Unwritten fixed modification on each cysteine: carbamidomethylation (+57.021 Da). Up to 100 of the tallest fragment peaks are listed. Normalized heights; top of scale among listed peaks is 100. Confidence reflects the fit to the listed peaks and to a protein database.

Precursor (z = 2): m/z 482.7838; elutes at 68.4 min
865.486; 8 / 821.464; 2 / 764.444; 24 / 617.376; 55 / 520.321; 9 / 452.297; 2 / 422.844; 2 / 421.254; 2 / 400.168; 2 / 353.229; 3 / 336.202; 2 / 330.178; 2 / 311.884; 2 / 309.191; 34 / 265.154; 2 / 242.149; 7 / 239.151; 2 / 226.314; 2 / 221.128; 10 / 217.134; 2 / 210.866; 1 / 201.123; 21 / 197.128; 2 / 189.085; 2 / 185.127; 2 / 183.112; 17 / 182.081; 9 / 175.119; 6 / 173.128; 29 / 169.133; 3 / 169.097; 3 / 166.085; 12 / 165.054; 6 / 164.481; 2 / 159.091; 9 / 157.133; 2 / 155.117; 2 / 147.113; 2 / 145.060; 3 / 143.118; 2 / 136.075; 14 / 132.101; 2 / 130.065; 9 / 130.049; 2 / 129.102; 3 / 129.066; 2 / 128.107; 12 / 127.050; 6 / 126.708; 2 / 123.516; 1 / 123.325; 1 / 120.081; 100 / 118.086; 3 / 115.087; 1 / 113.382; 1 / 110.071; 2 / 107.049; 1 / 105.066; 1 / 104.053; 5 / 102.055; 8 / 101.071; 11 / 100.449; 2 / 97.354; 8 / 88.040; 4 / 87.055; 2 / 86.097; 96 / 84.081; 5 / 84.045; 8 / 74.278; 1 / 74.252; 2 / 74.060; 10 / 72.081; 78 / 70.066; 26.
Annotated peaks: 166.085 (y1+ +F), 265.154 (y2+ +V), 421.254 (y3+ +R), 520.321 (y4+ +V), 617.376 (y5+ +P), 309.191 (y5++), 764.444 (y6+ +F), 865.486 (y7+ +T), 201.123 (b2+ +VT), 183.112 (b2-H2O+), 330.178 (b3-H2O+), 173.128 (a2+), 169.133 (internal PV-CO), 197.128 (internal PV), 353.229 (internal PVR), 452.297 (internal PVRV), 70.066 (imm. P), 72.081 (imm. V), 74.060 (imm. T), 120.081 (imm. F)
Proposed peptide: VTFPVRVF - 99%
Modifications: none | Calculated monoisotopic mass: 963.5542 Da | Error: -1.2 ppm | Explained intensity: 60% | Protein's organism: Homo sapiens | Neutral mass: 963.553 Da | Order not fixed by the main ion series: none

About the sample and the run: In terms of species, the sample is from Homo sapiens. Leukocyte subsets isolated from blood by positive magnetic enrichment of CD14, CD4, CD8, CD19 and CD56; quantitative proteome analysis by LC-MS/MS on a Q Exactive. Conditions of this sample: clinical group: rheumatoid arthritis; material: CD14+ monocytes; treatment: tocilizumab; time: 4 months; method: LC-MS/MS Q Exactive. The technique used to fragment the peptides was HCD.